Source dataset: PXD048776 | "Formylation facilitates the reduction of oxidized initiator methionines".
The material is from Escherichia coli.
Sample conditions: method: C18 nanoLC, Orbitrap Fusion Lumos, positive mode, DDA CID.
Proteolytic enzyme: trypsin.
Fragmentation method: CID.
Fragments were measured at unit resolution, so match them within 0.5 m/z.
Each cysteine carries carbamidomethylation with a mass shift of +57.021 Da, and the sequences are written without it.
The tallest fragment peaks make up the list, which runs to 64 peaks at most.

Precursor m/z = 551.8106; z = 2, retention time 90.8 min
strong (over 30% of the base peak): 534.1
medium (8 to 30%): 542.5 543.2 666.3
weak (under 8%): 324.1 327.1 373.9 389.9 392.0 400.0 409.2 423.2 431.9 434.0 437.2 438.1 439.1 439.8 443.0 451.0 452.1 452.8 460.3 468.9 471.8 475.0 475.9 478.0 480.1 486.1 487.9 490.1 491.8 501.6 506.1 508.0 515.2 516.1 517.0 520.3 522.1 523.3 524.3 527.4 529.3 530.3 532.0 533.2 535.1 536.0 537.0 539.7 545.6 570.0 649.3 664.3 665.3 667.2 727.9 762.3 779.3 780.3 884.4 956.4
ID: [-17.0265]-QIVLNLYEK, 95%
Modifications: cyclisation to pyroglutamate on the N-terminus
Chemical formula: C52H83N11O15
Monoisotopic mass: 1101.6070 Da
Mass error: -0.3 ppm
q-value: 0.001
Species: Escherichia coli
Ion assignments:
324.1 → b3
409.2 → a4
437.2 → b4
438.1 → b4 iso1
439.1 → y3
439.8 → y7 2+
533.2 → b5-H2O
534.1 → b5-NH3 or y4-H2O
542.5 → prec-H2O 2+
664.3 → b6
665.3 → b6 iso1
666.3 → y5
667.2 → y5 iso1
779.3 → y6
780.3 → y6 iso1
956.4 → b8